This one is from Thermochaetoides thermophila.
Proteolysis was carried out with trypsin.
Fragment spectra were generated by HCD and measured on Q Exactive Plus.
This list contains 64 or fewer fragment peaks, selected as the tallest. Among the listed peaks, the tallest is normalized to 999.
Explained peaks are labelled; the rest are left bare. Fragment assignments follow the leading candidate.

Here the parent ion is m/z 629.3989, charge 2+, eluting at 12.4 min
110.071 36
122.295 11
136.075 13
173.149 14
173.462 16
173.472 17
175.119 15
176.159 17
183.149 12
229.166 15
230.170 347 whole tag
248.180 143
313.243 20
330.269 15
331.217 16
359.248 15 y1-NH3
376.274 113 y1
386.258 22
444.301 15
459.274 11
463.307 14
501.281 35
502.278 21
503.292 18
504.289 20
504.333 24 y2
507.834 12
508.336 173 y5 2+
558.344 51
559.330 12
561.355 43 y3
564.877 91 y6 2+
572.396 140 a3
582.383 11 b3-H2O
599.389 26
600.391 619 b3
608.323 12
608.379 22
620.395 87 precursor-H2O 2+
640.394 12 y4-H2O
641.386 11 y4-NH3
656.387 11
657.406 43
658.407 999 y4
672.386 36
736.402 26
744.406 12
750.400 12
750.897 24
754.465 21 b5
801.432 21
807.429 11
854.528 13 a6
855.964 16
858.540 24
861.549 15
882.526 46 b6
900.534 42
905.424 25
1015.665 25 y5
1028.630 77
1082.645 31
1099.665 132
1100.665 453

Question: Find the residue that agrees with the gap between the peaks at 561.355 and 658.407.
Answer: With a residue mass of 97.053, proline (P) matches the gap of 97.052.

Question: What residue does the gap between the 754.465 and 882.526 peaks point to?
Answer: Gap of 128.061 observed, consistent with residue mass 128.059 for glutamine (Q).

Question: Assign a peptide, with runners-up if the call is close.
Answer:
* [+42.0106]-SIK[+229.1629]PGQK[+229.1629]: confident

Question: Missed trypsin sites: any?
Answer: No, none.

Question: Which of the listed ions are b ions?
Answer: b3, b5 and b6.

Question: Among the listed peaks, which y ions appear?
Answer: y1, y2, y3, y4, y5 and y6.

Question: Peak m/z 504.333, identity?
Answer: m/z 504.333 is labelled y2, which refers to the last 2 residues (QK), charge 1+.